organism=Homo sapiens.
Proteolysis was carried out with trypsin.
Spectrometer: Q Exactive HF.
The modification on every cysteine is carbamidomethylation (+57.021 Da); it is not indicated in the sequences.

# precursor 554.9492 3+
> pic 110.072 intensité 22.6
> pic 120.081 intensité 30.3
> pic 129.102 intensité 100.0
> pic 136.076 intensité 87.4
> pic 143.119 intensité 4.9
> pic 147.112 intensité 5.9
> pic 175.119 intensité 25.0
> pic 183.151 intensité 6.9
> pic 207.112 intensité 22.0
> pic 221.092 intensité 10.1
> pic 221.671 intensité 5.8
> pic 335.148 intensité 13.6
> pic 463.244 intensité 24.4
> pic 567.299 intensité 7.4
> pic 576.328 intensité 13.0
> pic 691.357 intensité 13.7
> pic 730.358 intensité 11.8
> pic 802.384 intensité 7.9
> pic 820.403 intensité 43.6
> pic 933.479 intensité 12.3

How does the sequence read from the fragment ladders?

Precursor: m/z 554.9492; charge: 3+; neutral mass: 1661.826 Da.

y series (read from the C-terminus; start 19.018, water plus a proton):
y1 175.119: +156.101 = R
y2 335.148: +160.029 = C(+57.02)
y3 463.244: +128.096 = K
y4 576.328: +113.084 = L/I
y5 691.357: +115.029 = D
y6 820.403: +129.046 = E
y7 933.479: +113.076 = L/I
Between the last y ion and the whole peptide (MH+): 729.35 = an unread stretch

b series | from N-terminus | start H+ (1.007):
b 567.299: +566.292 = an unread stretch
b 730.358: +163.059 = Y

Together the steps give [566.292 Da]YLEDLKCR, with each open stretch written as its mass. Read L as L or I.

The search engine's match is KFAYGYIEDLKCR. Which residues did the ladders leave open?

KFAYG weighs 566.285, for the gap of 566.292.
The peptide's calculated mass is 1661.824 Da.

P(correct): 0.99
Labelled peaks:
136.076	Imm-Y
820.403	y6
120.081	Imm-F
175.119	y1
463.244	y3
691.357	y5
335.148	y2
576.328	y4
933.479	y7
730.358	b6
221.092	int(YG)
802.384	y6-H2O
567.299	b5